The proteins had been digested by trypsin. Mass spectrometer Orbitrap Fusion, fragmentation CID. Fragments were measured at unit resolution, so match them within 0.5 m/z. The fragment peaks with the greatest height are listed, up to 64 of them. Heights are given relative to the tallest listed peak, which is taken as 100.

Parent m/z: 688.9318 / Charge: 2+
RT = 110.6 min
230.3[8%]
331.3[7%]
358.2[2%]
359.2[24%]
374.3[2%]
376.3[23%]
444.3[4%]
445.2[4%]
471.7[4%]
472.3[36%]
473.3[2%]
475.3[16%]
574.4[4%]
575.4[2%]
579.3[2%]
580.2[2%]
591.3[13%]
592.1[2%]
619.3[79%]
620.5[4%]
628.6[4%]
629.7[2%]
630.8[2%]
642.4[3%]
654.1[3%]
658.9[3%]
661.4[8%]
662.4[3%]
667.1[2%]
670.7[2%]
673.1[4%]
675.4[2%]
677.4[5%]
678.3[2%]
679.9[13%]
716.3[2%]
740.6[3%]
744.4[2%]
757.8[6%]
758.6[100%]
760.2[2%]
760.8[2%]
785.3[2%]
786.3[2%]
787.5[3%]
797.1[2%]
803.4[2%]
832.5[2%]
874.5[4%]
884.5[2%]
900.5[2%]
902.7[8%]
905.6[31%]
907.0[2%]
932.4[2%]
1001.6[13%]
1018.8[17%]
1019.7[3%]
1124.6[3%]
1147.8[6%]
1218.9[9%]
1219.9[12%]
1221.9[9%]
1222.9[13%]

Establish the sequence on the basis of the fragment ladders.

Charge 2+ and m/z 688.9318 put the neutral mass of the precursor at 1375.849 Da.

y ions in order from the C-terminus, measured from water plus a proton (19.018):
y1 376.3: +357.3 = K(+229.16)
y2 475.3: +99.0 = V
y3 574.4: +99.1 = V
y4 661.4: +87.0 = S
y5 758.6: +97.2 = P
y6 905.6: +147.0 = F
y7 1018.8: +113.2 = L/I
From the final y ion to the whole peptide (MH+): 358.1 = E with the terminal +229.16

b ladder as read from the N-terminus, with a proton (1.007) as the base:
b1 359.2: +358.2 = E with the terminal +229.16
b2 472.3: +113.1 = L/I
b3 619.3: +147.0 = F
b5 803.4: +184.1 = a gap that fits A + L/I, or P + S (order open)
b6 902.7: +99.3 = V
b7 1001.6: +98.9 = V
Gap from the last b ion to MH+ - H2O: 357.2 = K(+229.16)

(+229.16)-ELFPSVVK(+229.16) matches; calculated mass 1375.848 Da. These steps cannot tell L from I.

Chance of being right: 0.99
Ion assignments: {"758.6": "y5", "619.3": "b3", "472.3": "b2", "905.6": "y6", "359.2": "b1", "376.3": "y1", "1018.8": "y7", "475.3": "y2", "679.9": "parent-H2O^2+", "591.3": "a3", "1001.6": "b7", "661.4": "y4", "902.7": "b6", "620.5": "b3 iso1", "444.3": "a2", "874.5": "a6", "574.4": "y3", "1019.7": "y7 iso1", "740.6": "y5-H2O", "662.4": "y4 iso1", "473.3": "b2 iso1", "803.4": "b5", "884.5": "b6-H2O", "575.4": "y3 iso1"}